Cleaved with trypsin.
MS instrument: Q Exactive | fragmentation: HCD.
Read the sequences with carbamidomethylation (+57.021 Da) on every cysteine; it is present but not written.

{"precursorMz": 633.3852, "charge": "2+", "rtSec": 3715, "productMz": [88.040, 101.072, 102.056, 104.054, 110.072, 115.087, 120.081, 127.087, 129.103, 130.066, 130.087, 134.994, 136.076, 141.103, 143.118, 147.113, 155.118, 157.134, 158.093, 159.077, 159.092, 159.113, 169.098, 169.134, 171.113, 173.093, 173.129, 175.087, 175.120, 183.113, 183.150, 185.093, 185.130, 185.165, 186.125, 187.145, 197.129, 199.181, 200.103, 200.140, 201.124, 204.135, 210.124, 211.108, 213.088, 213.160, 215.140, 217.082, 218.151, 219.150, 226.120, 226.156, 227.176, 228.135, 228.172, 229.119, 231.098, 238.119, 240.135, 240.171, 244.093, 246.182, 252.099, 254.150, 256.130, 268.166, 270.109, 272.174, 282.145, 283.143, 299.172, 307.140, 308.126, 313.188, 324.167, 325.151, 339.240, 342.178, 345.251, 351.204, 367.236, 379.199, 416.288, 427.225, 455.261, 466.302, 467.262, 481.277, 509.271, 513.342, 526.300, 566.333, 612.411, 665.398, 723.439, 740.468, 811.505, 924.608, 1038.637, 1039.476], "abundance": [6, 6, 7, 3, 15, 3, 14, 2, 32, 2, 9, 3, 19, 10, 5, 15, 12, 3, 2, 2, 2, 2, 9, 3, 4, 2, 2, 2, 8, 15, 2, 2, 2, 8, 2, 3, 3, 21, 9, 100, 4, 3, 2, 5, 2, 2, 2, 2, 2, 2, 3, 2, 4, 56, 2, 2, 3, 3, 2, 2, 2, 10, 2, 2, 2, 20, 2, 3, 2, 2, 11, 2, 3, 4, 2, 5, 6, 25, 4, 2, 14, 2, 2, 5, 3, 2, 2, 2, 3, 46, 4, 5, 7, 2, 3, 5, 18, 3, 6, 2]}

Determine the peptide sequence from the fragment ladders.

The neutral mass is 1264.756 Da for the 2+ precursor at m/z 633.3852.

Beginning at water plus a proton (19.018), read the y ions from the C-terminus:
y1 147.113: +128.095 = K
y2 246.182: +99.069 = V
y3 345.251: +99.069 = V
y4 416.288: +71.037 = A
y5 513.342: +97.054 = P
y6 612.411: +99.069 = V
y7 740.468: +128.057 = Q
y8 811.505: +71.037 = A
y10 1038.637: +227.132 = a gap consistent with A + R, or L/I + N, or Q + V
Going from the last y ion to the whole peptide (MH+): 227.13 = a gap consistent with A + R, or L/I + N, or Q + V

The b series is read from the N-terminus and starts from a proton (1.007):
b2 228.135: +227.128 = a gap consistent with A + R, or L/I + N, or Q + V
b3 342.178: +114.043 = N
b4 455.261: +113.083 = L/I
b5 526.300: +71.039 = A

Putting the steps together: <gap 227.128>NLAQVPAVVK. This is not a full sequence. Read L as L or I.

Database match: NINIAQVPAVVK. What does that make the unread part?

Gap 227.128 -> NI (227.127)
The peptide's calculated mass is 1264.750 Da.

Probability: 99%
Annotation: 200.140: a2; 228.135: b2; 513.342: y5; 129.103: y1-H2O; 342.178: b3; 268.166: int(VPA); 811.505: y8; 147.113: y1; 367.236: int(VPAV); 299.172: int(NIA); 141.103: int(PA-CO); 246.182: y2; 200.103: int(AQ); 130.087: y1-NH3; 169.098: int(PA); 612.411: y6; 101.072: immonium Q; 1038.637: y10; 740.468: y7; 211.108: b2-NH3; 325.151: b3-NH3; 143.118: int(AV-CO); 171.113: int(AV); 345.251: y3; 526.300: b5; 313.188: int(IAQ); 157.134: int(IA-CO); 169.134: int(VP-CO); 723.439: y7-NH3; 509.271: b5-NH3; 197.129: int(VP); 455.261: b4; 324.167: b3-H2O; 210.124: b2-H2O; 416.288: y4; 228.172: y2-H2O; 185.130: int(IA)